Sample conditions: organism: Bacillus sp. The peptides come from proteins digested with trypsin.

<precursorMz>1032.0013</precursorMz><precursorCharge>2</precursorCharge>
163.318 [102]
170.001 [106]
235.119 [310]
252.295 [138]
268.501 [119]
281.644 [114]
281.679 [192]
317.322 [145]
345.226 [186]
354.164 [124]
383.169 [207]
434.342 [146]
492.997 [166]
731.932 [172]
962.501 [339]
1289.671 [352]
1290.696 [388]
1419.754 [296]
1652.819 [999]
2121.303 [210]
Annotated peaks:
345.226 → y3 +LRG
962.501 → y8
1289.671 → y11 +AQK
1652.819 → y14 +PHE
Ranking:
1) GSEHPHEAQKPEVYELRG, 60%
Observed mass: 2061.988 Da